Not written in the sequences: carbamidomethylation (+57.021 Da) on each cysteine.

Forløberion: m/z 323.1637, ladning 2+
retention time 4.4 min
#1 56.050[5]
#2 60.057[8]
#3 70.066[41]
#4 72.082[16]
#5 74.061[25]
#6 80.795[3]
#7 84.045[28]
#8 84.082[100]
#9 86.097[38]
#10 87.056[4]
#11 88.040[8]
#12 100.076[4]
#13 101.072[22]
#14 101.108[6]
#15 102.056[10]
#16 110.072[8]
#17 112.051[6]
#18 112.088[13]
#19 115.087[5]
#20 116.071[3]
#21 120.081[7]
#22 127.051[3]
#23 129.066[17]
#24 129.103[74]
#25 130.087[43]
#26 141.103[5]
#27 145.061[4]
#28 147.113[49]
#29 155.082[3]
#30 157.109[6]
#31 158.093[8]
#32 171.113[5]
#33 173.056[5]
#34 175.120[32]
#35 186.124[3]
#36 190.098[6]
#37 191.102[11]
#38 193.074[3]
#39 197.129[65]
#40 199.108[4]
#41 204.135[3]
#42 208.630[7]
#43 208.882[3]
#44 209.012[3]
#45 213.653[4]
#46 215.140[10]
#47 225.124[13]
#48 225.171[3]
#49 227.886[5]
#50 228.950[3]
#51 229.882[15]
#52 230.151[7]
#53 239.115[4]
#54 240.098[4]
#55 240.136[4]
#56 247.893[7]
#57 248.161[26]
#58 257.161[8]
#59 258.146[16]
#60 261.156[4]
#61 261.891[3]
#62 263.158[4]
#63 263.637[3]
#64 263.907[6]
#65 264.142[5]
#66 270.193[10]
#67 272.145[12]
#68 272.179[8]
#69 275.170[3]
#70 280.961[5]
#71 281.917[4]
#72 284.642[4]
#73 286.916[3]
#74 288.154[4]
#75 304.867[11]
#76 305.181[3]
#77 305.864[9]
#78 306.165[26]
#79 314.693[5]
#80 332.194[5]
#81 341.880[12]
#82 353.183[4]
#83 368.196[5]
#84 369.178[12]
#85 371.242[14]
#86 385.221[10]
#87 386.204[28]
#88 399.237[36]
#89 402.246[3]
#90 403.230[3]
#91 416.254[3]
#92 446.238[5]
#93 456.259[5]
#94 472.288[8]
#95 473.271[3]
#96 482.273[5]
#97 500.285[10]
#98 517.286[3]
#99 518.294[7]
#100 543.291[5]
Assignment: DGGPATK
Confidence: fairly high, 85%
Runners-up: other (very low, 15%)
Modified residues: none | Explained intensity: 34% | Backbone bonds with an ion: 4 of 6 | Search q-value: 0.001 | Protein's organism: Homo sapiens
Peaks accounted for:
| m/z | ion |
|---|---|
| 70.066 | P immonium |
| 74.061 | T immonium |
| 84.082 | K-NH3 immonium |
| 88.040 | a1 |
| 101.108 | K immonium |
| 129.103 | y1-H2O |
| 130.087 | y1-NH3 |
| 145.061 | a2 |
| 147.113 | y1 |
| 173.056 | b2 |
| 208.630 | y4^2 |
| 230.151 | y2-H2O |
| 248.161 | y2 |
| 416.254 | y4 |
| 473.271 | y5 |

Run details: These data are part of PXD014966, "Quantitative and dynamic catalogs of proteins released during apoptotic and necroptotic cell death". The sample is from Homo sapiens. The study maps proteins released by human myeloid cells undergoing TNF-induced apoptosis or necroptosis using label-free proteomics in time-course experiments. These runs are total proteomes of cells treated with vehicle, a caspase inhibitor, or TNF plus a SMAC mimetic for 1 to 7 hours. Experimental condition: time: 7 h; method: label-free. Proteolysis: trypsin. Fragmentation used: HCD.